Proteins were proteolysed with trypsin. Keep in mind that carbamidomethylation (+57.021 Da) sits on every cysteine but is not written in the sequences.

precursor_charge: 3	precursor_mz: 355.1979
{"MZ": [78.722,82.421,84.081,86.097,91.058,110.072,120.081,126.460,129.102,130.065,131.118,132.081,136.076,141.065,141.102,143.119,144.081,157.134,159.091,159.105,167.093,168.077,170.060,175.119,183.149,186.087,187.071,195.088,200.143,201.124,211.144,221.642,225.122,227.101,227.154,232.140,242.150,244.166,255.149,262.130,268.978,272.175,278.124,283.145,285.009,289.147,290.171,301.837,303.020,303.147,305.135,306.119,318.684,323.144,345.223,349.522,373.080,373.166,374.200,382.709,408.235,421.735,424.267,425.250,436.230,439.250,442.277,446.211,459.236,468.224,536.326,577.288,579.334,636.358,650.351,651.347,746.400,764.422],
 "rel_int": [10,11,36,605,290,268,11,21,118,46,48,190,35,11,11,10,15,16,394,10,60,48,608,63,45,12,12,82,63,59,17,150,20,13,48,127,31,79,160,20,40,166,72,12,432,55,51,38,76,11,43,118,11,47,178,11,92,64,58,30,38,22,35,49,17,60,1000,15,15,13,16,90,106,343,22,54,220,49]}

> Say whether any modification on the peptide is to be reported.
None to report.

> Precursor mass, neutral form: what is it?
First m/z − 1.00728, then × 3: 1062.572 Da.

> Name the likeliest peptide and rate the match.
#1 WIQGHPLGR, 99%

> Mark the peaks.
imm. L/I = 86.10 | imm. H = 110.07 | imm. W = 159.09 | internal GH-CO = 167.09 | y1 = 175.12 | internal PL-CO = 183.15 | internal QG = 186.09 | internal GH = 195.09 | internal PL = 211.14 | y4^2 = 221.64 | y2 = 232.14 | internal IQ = 242.15 | a2 = 272.18 | y5^2 = 290.17 | b5-NH3^2 = 303.15 | y6^2 = 318.68 | internal QGH = 323.14 | y3 = 345.22 | precursor-NH3^3 = 349.52 | y7-NH3^2 = 374.20 | y7^2 = 382.71 | y4-H2O = 424.27 | y4-NH3 = 425.25 | b8-H2O^2 = 436.23 | y8^2 = 439.25 | y4 = 442.28 | b4-NH3 = 468.22 | y5 = 579.33 | y6 = 636.36 | y7 = 764.42